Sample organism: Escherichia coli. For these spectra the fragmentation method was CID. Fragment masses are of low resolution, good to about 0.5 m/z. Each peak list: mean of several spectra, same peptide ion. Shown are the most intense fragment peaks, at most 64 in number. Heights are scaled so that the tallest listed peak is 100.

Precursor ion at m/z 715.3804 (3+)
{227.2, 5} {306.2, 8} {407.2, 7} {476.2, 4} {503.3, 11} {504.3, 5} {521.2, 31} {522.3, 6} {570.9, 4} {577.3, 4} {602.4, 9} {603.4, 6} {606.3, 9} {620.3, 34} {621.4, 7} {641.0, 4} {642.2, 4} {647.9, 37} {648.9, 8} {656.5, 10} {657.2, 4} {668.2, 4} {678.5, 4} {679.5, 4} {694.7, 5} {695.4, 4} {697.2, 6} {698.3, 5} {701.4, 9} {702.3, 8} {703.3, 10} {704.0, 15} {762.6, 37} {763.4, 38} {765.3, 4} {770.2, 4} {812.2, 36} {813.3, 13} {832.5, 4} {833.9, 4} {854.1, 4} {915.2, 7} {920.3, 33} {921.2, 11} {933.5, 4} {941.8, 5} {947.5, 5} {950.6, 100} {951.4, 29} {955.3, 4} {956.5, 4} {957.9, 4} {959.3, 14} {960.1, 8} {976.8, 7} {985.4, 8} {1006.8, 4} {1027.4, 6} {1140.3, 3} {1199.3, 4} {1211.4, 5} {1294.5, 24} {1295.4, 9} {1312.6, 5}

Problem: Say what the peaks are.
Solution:
y2 +MR 306.2
y3 +T 407.2
y4 +N 521.2
y5 +V 620.3
y7 +LV 832.5
y8 +T 933.5
y18++ 959.3
b2 +II 227.2
b7 770.2
b10 +GEA 1027.4
b11++ +L 570.9
b12++ +A 606.3
b13 +T 1312.6
b15++ +LV 763.4
b16++ +V 812.2
b18++ +NT 920.3
b19++ +M 985.4
y5-H2O 602.4
y6-H2O 701.4
y18-H2O++ 950.6
b13-H2O 1294.5
b13-H2O++ 647.9
y4 iso1 522.3
y5 iso1 621.4
b13-H2O iso1 1295.4

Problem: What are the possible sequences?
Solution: {"IIAEDVEGEALATLVVNTMR": "99%"}

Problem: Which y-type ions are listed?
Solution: y2, y3, y4, y5, y7, y8 and y18.